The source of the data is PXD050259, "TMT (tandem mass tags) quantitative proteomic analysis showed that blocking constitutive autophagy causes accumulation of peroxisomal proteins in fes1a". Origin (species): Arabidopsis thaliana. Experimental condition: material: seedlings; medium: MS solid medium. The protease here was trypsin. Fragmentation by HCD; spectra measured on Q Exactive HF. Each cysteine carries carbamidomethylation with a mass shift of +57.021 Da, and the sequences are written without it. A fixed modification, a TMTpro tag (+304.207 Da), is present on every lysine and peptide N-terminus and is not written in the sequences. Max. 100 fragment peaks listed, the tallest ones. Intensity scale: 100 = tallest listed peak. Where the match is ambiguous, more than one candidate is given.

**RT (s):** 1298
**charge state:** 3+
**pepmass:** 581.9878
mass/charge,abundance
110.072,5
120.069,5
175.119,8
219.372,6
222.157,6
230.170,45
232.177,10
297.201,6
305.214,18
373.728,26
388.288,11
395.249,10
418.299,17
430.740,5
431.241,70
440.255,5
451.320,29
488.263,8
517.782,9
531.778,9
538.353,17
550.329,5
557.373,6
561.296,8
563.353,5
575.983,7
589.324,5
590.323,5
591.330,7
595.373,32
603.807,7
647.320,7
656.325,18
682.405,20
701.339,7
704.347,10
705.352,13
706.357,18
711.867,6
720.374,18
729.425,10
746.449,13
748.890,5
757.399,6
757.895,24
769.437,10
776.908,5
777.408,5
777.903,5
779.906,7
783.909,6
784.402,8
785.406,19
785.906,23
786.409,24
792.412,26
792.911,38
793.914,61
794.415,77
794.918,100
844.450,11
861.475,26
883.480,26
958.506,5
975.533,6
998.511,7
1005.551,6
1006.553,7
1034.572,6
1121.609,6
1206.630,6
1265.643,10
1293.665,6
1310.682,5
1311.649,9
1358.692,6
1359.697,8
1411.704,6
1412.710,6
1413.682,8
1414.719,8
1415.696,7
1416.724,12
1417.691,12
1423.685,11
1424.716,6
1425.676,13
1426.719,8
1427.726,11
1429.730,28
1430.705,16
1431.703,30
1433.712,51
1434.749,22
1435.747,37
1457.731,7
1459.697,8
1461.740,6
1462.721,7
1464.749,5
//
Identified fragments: y1 +K at 451.320 | y2 +S at 538.353 | y3 +G at 595.373 | y4 +S at 682.405 | y5 +S at 769.437 | y6 +N at 883.480 | y7 +D at 998.511 | b1 +L at 418.299 | b4 +RGD at 746.449 | b4^2+ at 373.728 | b5 +D at 861.475 | b5^2+ at 431.241 | b6^2+ +N at 488.263 | b7^2+ +S at 531.778 | b9^2+ +SG at 603.807 | b10^2+ +S at 647.320 | b2-NH3 at 557.373 | b4-NH3 at 729.425 | b5-NH3 at 844.450 | precursor-H2O^3+ at 575.983 | intact tag at 305.214
Proposed peptides:
1. LRGDDNSSGSK, 0.99
Modified residues: only the fixed ones | Chemical formula: C59[13C]14H124N18[15N]4O26 | Theoretical neutral mass: 1742.9408 Da | Share of listed intensity explained: 25% | Backbone bonds with an ion: 8 of 10 | Measured neutral mass: 1742.942 Da